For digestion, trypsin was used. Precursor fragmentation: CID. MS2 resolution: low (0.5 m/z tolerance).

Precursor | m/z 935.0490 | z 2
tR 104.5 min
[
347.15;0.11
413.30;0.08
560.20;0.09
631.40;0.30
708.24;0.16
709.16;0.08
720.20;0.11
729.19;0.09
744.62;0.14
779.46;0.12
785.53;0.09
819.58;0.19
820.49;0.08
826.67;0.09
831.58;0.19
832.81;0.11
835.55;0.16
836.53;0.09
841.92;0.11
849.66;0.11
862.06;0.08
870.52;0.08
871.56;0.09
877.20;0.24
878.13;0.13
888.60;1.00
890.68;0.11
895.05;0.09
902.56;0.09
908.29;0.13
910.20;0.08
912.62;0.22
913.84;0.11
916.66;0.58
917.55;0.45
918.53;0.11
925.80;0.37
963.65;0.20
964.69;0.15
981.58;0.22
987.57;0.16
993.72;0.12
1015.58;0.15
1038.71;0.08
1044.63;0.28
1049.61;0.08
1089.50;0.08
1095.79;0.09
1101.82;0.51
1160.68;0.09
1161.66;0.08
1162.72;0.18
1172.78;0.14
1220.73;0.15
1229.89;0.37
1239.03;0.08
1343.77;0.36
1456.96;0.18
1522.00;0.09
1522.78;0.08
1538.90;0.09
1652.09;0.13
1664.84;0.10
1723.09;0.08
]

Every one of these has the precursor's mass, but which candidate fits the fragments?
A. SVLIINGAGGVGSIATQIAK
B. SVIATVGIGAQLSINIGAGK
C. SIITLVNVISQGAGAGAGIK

Choice A (SVLIINGAGGVGSIATQIAK).

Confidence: 90%
Fragment assignments: b4 (413.30), y5 (560.20), y6 (631.40), y16^2 (729.19), y7 (744.62), y17^2 (785.53), y8 (831.58), y9-H2O (870.52), y9-NH3 (871.56), y9 (888.60), precursor-H2O^2 (925.80), b11-H2O (963.65), b11-H2O isotope (964.69), b11 (981.58), y10 (987.57), b12 (1038.71), y11 (1044.63), y12 (1101.82), y13 (1172.78), b14-H2O (1220.73), y14 (1229.89), y15 (1343.77), y16 (1456.96), b17-NH3 (1522.00), b17 (1538.90), b18 (1652.09), b19 (1723.09)